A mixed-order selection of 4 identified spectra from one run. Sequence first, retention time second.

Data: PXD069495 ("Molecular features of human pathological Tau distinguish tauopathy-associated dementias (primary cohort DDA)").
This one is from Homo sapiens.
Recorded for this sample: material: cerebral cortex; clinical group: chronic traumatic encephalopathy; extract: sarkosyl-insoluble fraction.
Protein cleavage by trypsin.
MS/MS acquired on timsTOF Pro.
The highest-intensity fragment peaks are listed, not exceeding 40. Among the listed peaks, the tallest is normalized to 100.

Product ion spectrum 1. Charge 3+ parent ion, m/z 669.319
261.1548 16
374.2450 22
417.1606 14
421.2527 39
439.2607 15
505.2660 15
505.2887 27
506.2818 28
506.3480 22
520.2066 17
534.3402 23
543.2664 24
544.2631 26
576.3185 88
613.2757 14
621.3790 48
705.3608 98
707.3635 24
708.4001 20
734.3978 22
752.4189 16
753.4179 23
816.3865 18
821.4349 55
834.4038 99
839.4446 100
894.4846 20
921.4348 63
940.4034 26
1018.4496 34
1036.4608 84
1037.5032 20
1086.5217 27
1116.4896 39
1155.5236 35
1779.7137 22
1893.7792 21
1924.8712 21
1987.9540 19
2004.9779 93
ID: LIHGLSMSMDSEEAMINK - high
Peak labels:
y2	261.1548
y3	374.2450
int SEEA	417.1606
b4	421.2527
y4	505.2887
a5	506.3480
b5	534.3402
b10^2+	543.2664
y5	576.3185
b6	621.3790
y6	705.3608
b7-H2O	734.3978
b7	752.4189
y7-H2O	816.3865
b8-H2O	821.4349
y7	834.4038
b8	839.4446
y8	921.4348
y9-H2O	1018.4496
y9	1036.4608
Eluted at 62.5 min

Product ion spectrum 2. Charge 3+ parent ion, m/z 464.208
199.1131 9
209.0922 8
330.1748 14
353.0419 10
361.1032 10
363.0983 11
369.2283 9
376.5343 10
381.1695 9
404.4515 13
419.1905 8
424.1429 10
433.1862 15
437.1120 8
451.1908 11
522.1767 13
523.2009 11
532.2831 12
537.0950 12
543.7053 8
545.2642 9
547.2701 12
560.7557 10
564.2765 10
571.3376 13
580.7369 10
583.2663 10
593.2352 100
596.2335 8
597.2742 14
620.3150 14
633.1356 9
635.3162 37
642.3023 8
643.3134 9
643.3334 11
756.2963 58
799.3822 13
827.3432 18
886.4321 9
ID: EHPSLAYC(pam)EDR - high
Peak labels:
y3	419.1905
b4-H2O	433.1862
b4	451.1908
b5	564.2765
y4	593.2352
b6	635.3162
y5	756.2963
y6	827.3432
Eluted at 22.5 min

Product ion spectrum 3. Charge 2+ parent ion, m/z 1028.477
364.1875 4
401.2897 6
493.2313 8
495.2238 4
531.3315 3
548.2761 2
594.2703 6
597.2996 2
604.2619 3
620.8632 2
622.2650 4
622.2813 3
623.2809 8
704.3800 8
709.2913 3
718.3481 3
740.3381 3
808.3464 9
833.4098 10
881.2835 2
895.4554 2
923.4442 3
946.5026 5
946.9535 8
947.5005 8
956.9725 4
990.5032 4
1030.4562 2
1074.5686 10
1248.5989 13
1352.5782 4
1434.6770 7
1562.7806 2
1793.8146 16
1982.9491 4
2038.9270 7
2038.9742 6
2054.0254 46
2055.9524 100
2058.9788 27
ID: YVTEEWC(pam)QIEC(pam)ELLR - high
Peak labels:
b3	364.1875
y3	401.2897
b4	493.2313
b5-H2O	604.2619
b5	622.2650
y5	704.3800
b6	808.3464
y6	833.4098
y7	946.5026
y14^2+	946.9535
y8	1074.5686
y9	1248.5989
b10	1352.5782
y10	1434.6770
y13	1793.8146
prec	2055.9524
Eluted at 93.8 min

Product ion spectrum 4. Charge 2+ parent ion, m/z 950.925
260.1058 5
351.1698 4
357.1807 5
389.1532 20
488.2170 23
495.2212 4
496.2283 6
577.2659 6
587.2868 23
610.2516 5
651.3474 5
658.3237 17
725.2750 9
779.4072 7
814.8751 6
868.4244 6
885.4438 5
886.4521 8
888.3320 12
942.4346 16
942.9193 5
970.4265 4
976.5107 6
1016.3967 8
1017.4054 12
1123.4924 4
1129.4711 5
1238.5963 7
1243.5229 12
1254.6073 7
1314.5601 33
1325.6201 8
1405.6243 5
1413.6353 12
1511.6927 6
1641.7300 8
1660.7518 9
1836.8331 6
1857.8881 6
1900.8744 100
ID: MQEVVANLQYDDGSGM(ox)K - high
Peak labels:
b2	260.1058
y3	351.1698
b3	389.1532
b4	488.2170
y5	495.2212
b5	587.2868
y6	610.2516
b6	658.3237
y7	725.2750
b8-NH3	868.4244
b8	885.4438
y8	888.3320
y9	1016.3967
y10	1129.4711
y11	1243.5229
y12	1314.5601
y13	1413.6353
y15	1641.7300
Eluted at 48.1 min